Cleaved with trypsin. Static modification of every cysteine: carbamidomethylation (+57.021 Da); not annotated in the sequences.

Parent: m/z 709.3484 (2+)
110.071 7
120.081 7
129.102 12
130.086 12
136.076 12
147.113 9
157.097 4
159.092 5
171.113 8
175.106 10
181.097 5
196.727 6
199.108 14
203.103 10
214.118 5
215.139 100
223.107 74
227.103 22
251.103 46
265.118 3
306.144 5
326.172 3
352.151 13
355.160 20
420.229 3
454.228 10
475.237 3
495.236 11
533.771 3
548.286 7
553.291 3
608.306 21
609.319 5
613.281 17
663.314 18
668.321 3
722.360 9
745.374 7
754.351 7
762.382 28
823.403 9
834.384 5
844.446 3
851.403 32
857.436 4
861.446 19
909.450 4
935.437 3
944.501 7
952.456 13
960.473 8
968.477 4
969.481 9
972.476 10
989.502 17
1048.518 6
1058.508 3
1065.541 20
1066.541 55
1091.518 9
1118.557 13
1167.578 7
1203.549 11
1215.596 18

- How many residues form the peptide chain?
  It has 12 residues.

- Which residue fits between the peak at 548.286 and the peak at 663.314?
  Here the gap is 115.028, a match for aspartate (D) with its residue mass of 115.027.

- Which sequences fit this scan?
  TTPEQVVDQICK [high, 90%]

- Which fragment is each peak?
  y_1 = 147.113; y_3 = 420.229; y_4 = 548.286; y_5 = 663.314; y_6 = 762.382; y_7 = 861.446; y_8 = 989.502; y_9 = 1118.557; y_10 = 1215.596; y_10^2+ = 608.306; b_2 = 203.103; y_1-H2O = 129.102; y_1-NH3 = 130.086; y_8-NH3 = 972.476; a_2 = 175.106; PEQ internal = 355.160; PEQV internal = 454.228

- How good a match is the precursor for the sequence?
  A theoretical m/z of 709.3532 puts the error at -6.8 ppm.

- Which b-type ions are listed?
  b2.